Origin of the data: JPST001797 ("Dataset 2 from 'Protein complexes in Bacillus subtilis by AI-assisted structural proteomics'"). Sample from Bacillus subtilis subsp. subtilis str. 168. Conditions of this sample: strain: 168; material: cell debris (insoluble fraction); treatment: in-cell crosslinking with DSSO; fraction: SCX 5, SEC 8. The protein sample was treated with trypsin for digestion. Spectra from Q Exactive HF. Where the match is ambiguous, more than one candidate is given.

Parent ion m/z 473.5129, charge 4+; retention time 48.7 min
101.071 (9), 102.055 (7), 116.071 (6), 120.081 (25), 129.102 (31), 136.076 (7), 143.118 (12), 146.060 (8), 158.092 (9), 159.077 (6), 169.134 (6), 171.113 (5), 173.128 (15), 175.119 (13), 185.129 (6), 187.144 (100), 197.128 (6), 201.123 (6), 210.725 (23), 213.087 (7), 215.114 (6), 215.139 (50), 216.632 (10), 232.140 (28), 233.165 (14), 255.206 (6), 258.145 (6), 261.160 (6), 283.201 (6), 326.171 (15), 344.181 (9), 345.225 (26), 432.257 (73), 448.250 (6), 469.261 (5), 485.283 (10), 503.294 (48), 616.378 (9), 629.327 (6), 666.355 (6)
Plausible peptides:
* TLETFKPVNSGTLASLGR (prob. 90%)
Modified residues: none; Chemical formula: C83H139N23O27; Theoretical neutral mass: 1890.0211 Da; Backbone bonds with an ion: 9 of 17; Protein: NADH dehydrogenase-like protein YjlD (yjlD, P80861); Residues: 333-350; Taxon: Bacillus subtilis; Measured neutral mass: 1890.022 Da; Order taken from the database: T4-T12
Fragment assignments: 102.055: immonium E, 120.081: immonium F, 143.118: int LG-CO, 158.092: y1-NH3, 159.077: int GT, 171.113: int LG, 173.128: int SL-CO, 175.119: y1, 185.129: int LA, 187.144: a2, 197.128: b2-H2O, 201.123: int SL, 215.114: y2-NH3, 215.139: b2, 216.632: y4(2+), 232.140: y2, 258.145: int SLG, 326.171: b3-H2O, 344.181: b3, 345.225: y3, 432.257: y4, 448.250: y17(4+), 485.283: y5-H2O, 503.294: y5, 616.378: y6, 629.327: b12-H2O(2+)